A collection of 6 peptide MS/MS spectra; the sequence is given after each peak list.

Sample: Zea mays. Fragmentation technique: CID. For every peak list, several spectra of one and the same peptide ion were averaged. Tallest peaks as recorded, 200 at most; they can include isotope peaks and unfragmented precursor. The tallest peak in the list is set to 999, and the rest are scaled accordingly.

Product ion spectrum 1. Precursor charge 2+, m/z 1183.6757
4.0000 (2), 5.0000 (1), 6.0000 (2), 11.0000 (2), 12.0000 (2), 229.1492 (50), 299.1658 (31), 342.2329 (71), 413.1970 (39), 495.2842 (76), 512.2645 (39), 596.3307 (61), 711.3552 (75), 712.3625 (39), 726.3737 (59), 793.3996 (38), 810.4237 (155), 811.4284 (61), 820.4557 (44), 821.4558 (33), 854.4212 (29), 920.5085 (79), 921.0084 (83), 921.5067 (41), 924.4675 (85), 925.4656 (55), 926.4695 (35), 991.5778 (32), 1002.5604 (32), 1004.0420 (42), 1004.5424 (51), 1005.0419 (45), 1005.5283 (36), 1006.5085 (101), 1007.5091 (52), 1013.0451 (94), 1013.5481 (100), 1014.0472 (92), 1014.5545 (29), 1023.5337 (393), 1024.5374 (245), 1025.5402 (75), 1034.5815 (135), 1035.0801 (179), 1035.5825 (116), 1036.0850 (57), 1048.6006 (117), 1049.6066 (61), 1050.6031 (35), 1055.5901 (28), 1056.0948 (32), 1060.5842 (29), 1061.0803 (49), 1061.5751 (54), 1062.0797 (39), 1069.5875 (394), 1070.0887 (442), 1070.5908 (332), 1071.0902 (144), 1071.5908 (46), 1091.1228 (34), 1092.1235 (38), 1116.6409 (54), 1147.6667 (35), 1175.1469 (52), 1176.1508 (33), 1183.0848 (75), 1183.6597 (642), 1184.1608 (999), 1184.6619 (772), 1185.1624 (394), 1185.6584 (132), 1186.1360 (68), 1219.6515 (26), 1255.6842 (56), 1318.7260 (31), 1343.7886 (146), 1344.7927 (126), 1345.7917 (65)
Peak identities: 229.15 -> y2 | 299.17 -> b3 | 342.23 -> y3 | 413.20 -> int. PVTD | 495.28 -> b5 | 512.26 -> int. PVTDV | 596.33 -> b6 | 711.36 -> b7 | 712.36 -> b7 isotope | 793.40 -> b8-NH3 | 810.42 -> b8 | 811.43 -> b8 isotope | 924.47 -> b9 | 925.47 -> b9 isotope | 926.47 -> b9 2nd isotope | 991.58 -> y10 | 1004.04 -> b21-H2O++ | 1004.54 -> b21-H2O++ isotope | 1005.04 -> b21-H2O++ 2nd isotope | 1005.53 -> b10-H2O | 1006.51 -> b10-NH3 | 1007.51 -> b10-NH3 isotope | 1013.05 -> b21++ | 1013.55 -> b21++ isotope | 1014.05 -> b21++ 2nd isotope | 1014.55 -> b21++ 3rd isotope | 1023.53 -> b10 | 1024.54 -> b10 isotope | 1025.54 -> b10 2nd isotope | 1034.58 -> y21++ | 1035.08 -> y21++ isotope | 1035.58 -> y21++ 2nd isotope | 1036.09 -> y21++ 3rd isotope | 1048.60 -> y11 | 1049.61 -> y11 isotope | 1050.60 -> y11 2nd isotope | 1060.58 -> b22-H2O++ | 1061.08 -> b22-NH3++ | 1061.58 -> b22-NH3++ isotope | 1062.08 -> b22-NH3++ 2nd isotope | 1069.59 -> b22++ | 1070.09 -> b22++ isotope | 1070.59 -> b22++ 2nd isotope | 1071.09 -> b22++ 3rd isotope | 1091.12 -> y22++ | 1147.67 -> y12 | 1175.15 -> p-NH3++ | 1183.66 -> p++ | 1184.16 -> p++ isotope | 1184.66 -> p++ 2nd isotope | 1185.16 -> p++ 3rd isotope | 1219.65 -> b12 | 1318.73 -> b13 | 1343.79 -> y14 | 1344.79 -> y14 isotope | 1345.79 -> y14 2nd isotope
Best hit: ANLPVTDVNVPVVGGHAGITILPL
P(correct): 99%
Lower-ranked matches: none close

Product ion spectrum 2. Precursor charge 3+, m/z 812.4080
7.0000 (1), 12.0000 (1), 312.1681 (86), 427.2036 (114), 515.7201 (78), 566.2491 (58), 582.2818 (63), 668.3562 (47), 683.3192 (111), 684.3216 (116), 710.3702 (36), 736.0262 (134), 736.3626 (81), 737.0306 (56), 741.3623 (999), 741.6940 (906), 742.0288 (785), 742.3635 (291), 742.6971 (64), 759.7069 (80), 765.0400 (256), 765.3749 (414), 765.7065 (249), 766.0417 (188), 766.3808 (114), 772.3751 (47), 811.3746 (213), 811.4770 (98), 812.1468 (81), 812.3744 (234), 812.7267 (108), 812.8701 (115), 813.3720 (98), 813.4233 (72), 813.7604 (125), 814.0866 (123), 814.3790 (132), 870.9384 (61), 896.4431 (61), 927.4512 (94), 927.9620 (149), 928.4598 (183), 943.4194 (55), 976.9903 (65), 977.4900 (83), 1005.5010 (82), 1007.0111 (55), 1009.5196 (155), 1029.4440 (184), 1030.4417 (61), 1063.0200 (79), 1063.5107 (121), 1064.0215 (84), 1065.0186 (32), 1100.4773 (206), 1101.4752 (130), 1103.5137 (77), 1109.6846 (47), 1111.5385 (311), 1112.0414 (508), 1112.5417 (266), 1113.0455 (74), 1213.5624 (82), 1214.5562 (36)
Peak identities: 427.20 -> y3 | 582.28 -> b7 | 683.32 -> y5 | 741.36 -> y20+++ | 741.69 -> y20+++ isotope | 742.03 -> y20+++ 2nd isotope | 742.36 -> y20+++ 3rd isotope | 765.04 -> y21+++ | 765.37 -> y21+++ isotope | 765.71 -> y21+++ 2nd isotope | 766.04 -> y21+++ 3rd isotope | 896.44 -> b10 | 927.45 -> y16++ | 927.96 -> y16++ isotope | 928.46 -> y16++ 2nd isotope | 976.99 -> y17++ | 977.49 -> y17++ isotope | 1005.50 -> y18++ | 1009.52 -> b11 | 1029.44 -> y8 | 1030.44 -> y8 isotope | 1063.02 -> y19++ | 1063.51 -> y19++ isotope | 1064.02 -> y19++ 2nd isotope | 1100.48 -> y9 | 1101.48 -> y9 isotope | 1111.54 -> y20++ | 1112.04 -> y20++ isotope | 1112.54 -> y20++ 2nd isotope | 1113.05 -> y20++ 3rd isotope | 1213.56 -> y10 | 1214.56 -> y10 isotope
Best hit: AAAPDGVNTVLNVIASMQQQN[Deamidated]HR
P(correct): 90%
Lower-ranked matches: AAAPDGVNTVLNVIASMQQQ[Deamidated]NHR (5%)
The peaks do not settle the modification site.

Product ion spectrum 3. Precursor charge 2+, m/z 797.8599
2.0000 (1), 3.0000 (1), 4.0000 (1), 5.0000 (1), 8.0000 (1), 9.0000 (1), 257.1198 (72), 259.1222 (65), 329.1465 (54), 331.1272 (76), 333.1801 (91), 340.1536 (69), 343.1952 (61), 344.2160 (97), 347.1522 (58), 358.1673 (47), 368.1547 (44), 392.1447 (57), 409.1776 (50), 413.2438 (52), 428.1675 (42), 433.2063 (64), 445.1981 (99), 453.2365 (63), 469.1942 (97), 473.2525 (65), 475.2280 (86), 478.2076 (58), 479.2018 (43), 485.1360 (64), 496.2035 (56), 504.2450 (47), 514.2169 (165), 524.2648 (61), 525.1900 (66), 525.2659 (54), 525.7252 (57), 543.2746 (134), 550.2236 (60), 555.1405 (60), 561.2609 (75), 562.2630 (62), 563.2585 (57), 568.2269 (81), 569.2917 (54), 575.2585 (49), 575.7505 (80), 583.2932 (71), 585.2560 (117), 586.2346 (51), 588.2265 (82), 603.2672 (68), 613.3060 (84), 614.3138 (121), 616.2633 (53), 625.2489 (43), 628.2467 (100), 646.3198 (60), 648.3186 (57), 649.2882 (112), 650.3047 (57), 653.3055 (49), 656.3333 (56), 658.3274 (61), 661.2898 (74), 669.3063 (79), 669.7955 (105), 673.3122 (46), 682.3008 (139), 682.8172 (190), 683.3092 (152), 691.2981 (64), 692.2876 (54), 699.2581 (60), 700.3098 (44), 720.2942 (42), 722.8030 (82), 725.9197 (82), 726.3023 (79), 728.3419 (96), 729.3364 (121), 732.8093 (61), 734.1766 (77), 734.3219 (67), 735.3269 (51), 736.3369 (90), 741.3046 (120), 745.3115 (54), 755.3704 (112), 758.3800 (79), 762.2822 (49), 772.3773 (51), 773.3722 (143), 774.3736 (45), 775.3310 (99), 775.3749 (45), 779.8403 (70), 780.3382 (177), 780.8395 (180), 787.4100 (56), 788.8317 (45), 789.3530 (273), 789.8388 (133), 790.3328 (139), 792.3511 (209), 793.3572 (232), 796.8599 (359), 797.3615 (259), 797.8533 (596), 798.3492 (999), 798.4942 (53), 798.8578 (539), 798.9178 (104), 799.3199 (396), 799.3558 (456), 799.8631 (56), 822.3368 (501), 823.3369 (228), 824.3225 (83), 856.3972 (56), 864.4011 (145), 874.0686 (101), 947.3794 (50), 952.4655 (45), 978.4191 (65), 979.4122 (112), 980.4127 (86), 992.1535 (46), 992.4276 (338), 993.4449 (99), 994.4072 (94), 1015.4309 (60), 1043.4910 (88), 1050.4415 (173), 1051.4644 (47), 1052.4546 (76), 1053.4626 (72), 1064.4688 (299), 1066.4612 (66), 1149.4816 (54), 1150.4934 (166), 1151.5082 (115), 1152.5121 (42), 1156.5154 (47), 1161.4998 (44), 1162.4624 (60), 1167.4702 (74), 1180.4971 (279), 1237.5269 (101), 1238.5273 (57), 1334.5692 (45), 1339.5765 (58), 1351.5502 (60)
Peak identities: 257.12 -> b3 | 333.18 -> y3 | 340.15 -> b4-H2O | 347.15 -> int. TSSA | 358.17 -> b4 | 428.17 -> b5-NH3 | 445.20 -> b5 | 514.22 -> b6-H2O | 575.75 -> y11++ | 585.26 -> b7-H2O | 586.23 -> b7-NH3 | 603.27 -> b7 | 661.29 -> y13-NH3++ | 669.80 -> y13++ | 691.30 -> y6 | 755.37 -> b9-H2O | 773.37 -> b9 | 774.37 -> b9 isotope | 775.37 -> b9 2nd isotope | 788.83 -> p-H2O++ | 789.35 -> p-NH3++ | 797.85 -> p++ | 798.35 -> p++ isotope | 798.86 -> p++ 2nd isotope | 799.36 -> p++ 3rd isotope | 822.34 -> y7 | 823.34 -> y7 isotope | 992.43 -> y9 | 993.44 -> y9 isotope | 1150.49 -> y11 | 1151.51 -> y11 isotope | 1152.51 -> y11 2nd isotope | 1237.53 -> y12 | 1238.53 -> y12 isotope
Best hit: AGQTSSAGIMNEDGTR
P(correct): 90%
Lower-ranked matches: none close

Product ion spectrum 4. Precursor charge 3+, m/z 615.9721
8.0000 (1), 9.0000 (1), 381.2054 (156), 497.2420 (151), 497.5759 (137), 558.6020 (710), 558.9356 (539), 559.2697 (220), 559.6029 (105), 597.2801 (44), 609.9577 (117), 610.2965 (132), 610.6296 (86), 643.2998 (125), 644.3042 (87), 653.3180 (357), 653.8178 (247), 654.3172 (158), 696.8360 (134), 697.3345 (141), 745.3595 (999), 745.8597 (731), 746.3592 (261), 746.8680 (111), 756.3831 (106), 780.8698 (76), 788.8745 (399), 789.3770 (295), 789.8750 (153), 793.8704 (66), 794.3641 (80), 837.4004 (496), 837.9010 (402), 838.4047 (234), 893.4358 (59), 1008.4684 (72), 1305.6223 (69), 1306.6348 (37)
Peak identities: 381.21 -> y3 | 558.60 -> y15+++ | 558.94 -> y15+++ isotope | 559.27 -> y15+++ 2nd isotope | 559.60 -> y15+++ 3rd isotope | 597.28 -> int. PSPSLD | 609.96 -> p-H2O+++ | 610.30 -> p-H2O+++ isotope | 610.63 -> p-H2O+++ 2nd isotope | 643.30 -> y5 | 644.30 -> y5 isotope | 653.32 -> y11++ | 653.82 -> y11++ isotope | 654.32 -> y11++ 2nd isotope | 696.84 -> y12++ | 697.33 -> y12++ isotope | 745.36 -> y13++ | 745.86 -> y13++ isotope | 746.36 -> y13++ 2nd isotope | 746.87 -> y13++ 3rd isotope | 756.38 -> y6 | 788.87 -> y14++ | 789.38 -> y14++ isotope | 789.88 -> y14++ 2nd isotope | 837.40 -> y15++ | 837.90 -> y15++ isotope | 838.40 -> y15++ 2nd isotope | 893.44 -> y7 | 1008.47 -> y8 | 1305.62 -> y11 | 1306.63 -> y11 isotope
Best hit: ATPSPSPSLDHIFDSFK
P(correct): 99%
Lower-ranked matches: none close

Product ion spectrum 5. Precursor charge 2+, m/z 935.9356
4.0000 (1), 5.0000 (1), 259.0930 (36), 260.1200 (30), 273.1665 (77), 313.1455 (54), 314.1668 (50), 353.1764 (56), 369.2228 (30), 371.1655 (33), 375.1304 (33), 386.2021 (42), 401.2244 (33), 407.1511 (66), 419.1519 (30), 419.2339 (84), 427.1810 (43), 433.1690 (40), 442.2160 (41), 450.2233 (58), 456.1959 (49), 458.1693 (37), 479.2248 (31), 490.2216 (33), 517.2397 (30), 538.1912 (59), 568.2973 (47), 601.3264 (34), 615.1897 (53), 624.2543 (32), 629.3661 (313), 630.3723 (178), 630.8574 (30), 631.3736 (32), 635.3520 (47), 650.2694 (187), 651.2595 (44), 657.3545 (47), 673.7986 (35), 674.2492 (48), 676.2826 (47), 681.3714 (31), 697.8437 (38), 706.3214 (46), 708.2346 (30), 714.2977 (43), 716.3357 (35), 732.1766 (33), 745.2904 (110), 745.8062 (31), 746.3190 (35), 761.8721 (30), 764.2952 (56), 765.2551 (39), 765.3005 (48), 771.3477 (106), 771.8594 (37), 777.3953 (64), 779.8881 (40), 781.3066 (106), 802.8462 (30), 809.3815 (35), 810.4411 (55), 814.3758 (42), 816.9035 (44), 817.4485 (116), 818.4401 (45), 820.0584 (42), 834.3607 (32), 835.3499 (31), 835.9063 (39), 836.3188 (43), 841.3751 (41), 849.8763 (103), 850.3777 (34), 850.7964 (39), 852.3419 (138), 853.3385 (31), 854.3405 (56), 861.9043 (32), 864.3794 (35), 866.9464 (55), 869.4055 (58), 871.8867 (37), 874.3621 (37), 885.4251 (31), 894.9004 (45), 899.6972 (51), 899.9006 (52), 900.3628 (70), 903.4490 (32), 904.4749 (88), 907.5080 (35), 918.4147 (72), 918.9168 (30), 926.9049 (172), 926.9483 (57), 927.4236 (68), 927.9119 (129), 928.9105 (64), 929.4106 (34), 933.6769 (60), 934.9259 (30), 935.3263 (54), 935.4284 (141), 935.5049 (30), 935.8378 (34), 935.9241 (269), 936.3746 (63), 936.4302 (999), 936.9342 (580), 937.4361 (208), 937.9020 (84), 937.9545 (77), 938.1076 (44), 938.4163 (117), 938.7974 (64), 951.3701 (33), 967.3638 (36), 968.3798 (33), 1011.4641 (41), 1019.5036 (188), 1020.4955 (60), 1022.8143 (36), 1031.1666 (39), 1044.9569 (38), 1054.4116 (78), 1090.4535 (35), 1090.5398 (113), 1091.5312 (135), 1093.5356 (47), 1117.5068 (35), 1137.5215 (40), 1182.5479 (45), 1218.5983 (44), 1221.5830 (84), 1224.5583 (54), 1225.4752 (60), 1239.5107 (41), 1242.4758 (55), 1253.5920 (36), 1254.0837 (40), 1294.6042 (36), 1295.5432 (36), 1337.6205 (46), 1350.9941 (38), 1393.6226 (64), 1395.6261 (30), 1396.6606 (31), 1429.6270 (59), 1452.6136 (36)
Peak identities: 260.12 -> int. TAS | 313.15 -> b4-H2O | 375.13 -> int. GDMA | 401.22 -> y3-H2O | 407.15 -> int. SFGD | 419.23 -> y3 | 517.24 -> b6-H2O | 629.37 -> y5 | 630.37 -> y5 isotope | 631.37 -> y5 2nd isotope | 650.27 -> b7 | 781.31 -> b8 | 817.45 -> y7 | 818.44 -> y7 isotope | 841.38 -> y16-NH3++ | 849.88 -> y16++ | 850.38 -> y16++ isotope | 852.34 -> b9 | 853.34 -> b9 isotope | 904.47 -> y8 | 935.92 -> p++ | 967.36 -> b10 | 968.38 -> b10 isotope | 1019.50 -> y9 | 1020.50 -> y9 isotope | 1054.41 -> b11 | 1090.54 -> y10 | 1091.53 -> y10 isotope | 1221.58 -> y11 | 1242.48 -> b13 | 1393.62 -> y13 | 1452.61 -> b15
Best hit: ATASFGDMADSSTPIFPR
P(correct): 99%
Lower-ranked matches: none close

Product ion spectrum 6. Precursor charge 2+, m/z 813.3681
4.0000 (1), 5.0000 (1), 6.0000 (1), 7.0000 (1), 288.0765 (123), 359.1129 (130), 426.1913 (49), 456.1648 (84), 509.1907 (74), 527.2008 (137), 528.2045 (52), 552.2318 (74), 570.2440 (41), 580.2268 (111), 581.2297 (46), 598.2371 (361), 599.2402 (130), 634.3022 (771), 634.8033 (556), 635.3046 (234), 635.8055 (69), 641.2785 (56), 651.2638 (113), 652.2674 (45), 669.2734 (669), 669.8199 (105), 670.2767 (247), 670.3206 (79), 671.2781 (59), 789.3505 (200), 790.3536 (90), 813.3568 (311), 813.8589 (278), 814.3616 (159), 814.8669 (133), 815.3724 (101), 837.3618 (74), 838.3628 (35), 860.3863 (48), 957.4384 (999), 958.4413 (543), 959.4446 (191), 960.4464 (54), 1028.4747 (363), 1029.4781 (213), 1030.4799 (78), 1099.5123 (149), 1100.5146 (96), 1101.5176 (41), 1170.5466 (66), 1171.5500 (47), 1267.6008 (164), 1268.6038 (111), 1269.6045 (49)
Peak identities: 288.08 -> b3 | 359.11 -> b4 | 456.16 -> b5 | 509.19 -> b6-H2O | 527.20 -> b6 | 528.20 -> b6 isotope | 570.24 -> a7 | 580.23 -> b7-H2O | 581.23 -> b7-H2O isotope | 598.24 -> b7 | 599.24 -> b7 isotope | 634.30 -> y13++ | 634.80 -> y13++ isotope | 635.30 -> y13++ 2nd isotope | 635.81 -> y13++ 3rd isotope | 641.28 -> a8 | 651.26 -> b8-H2O | 652.27 -> b8-H2O isotope | 669.27 -> b8 | 669.82 -> y14++ | 670.28 -> b8 isotope | 670.32 -> y14++ isotope | 671.28 -> b8 2nd isotope | 789.35 -> y7 | 790.35 -> y7 isotope | 813.36 -> p++ | 813.86 -> p++ isotope | 814.36 -> p++ 2nd isotope | 814.87 -> p++ 3rd isotope | 837.36 -> b10 | 838.36 -> b10 isotope | 860.39 -> y8 | 957.44 -> y9 | 958.44 -> y9 isotope | 959.44 -> y9 2nd isotope | 960.45 -> y9 3rd isotope | 1028.47 -> y10 | 1029.48 -> y10 isotope | 1030.48 -> y10 2nd isotope | 1099.51 -> y11 | 1100.51 -> y11 isotope | 1101.52 -> y11 2nd isotope | 1170.55 -> y12 | 1171.55 -> y12 isotope | 1267.60 -> y13 | 1268.60 -> y13 isotope | 1269.60 -> y13 2nd isotope
Best hit: DGDAPAAAPAPEEAESK
P(correct): 99%
Lower-ranked matches: none close